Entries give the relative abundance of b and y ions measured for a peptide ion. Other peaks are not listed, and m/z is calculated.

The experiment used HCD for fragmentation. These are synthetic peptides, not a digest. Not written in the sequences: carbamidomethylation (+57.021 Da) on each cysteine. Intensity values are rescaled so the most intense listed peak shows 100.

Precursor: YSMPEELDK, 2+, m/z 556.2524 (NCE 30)
147.1128 7 y1
251.1026 25 b2
262.1397 3 y2
365.6845 12 y6++
375.2238 6 y3
431.2048 9 y7++
504.2664 8 y4
633.3090 6 y5
730.3618 100 y6
861.4022 30 y7
948.4343 28 y8

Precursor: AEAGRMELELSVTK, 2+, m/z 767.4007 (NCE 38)
147.1128 50 y1
201.0870 20 b2
248.1605 81 y2
347.2289 12 y3
373.1685 6 b7++
429.7105 6 b8++
434.2609 15 y4
485.2467 8 b5
494.2318 10 b9++
547.3450 8 y5
594.2899 6 b11++
616.2872 5 b6
667.3608 7 y12++
745.3298 26 b7
858.4138 24 b8
918.5142 6 y8
987.4564 100 b9
1100.5405 21 b10
1187.5725 48 b11
1286.6409 7 b12

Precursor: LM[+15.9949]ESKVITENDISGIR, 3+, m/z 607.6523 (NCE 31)
175.1190 20 y1
261.1267 17 b2
345.2245 16 y3
390.1693 11 b3
432.2565 100 y4
545.3406 46 y5
605.2963 5 b5
638.8081 11 b11++
660.3675 36 y6
672.8777 4 y12++
704.3647 23 b6
716.3937 6 y13++
774.4105 57 y7
780.9150 14 y14++
817.4488 14 b7
854.4327 17 y15++
903.4531 30 y8
1004.5007 53 y9
1117.5848 27 y10
1216.6532 5 y11
1276.6089 5 b11

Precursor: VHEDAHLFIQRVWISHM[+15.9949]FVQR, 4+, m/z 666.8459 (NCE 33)
175.1190 43 y1
237.1346 100 b2
303.1775 4 y2
345.1537 17 b6++
366.1772 23 b3
401.6957 6 b7++
402.2459 17 y3
417.2080 9 y6++
460.7240 4 y7++
475.2299 4 b8++
481.2041 6 b4
549.3143 45 y4
552.2413 6 b5
582.3143 4 b14+++
673.8518 4 b11++
689.3002 15 b6
696.3497 28 y5
705.0474 19 y16+++
723.3860 9 b12++
767.0687 15 y18+++
801.9197 15 y12++
810.0829 38 y19+++
816.4257 19 b13++
833.4087 9 y6
858.4617 40 y13++
872.9677 6 b14++
916.4838 17 b15++
920.4407 13 y7
931.9960 45 y14++
988.5380 28 y15++

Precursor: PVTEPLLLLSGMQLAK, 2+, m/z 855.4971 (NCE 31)
147.1128 25 y1
197.1284 55 b2
218.1499 10 y2
298.1761 32 b3
331.2340 7 y3
427.2187 40 b4
590.3331 8 y5
642.3914 15 y12++
647.3545 18 y6
734.3865 37 y7
750.4396 7 b7
847.4706 35 y8
863.5237 8 b8
960.5547 38 y9
1073.6387 20 y10
1186.7228 10 y11
1283.7755 100 y12
1412.8181 17 y13
1513.8658 27 y14

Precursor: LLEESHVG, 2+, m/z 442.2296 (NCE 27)
175.1077 2 y2
227.1754 50 b2
312.1666 6 y3
355.1794 2 b6++
356.2180 4 b3
385.6876 8 y7++
399.1987 10 y4
404.7136 2 b7++
485.2606 2 b4
528.2413 14 y5
657.2839 100 y6
709.3515 2 b6
770.3679 25 y7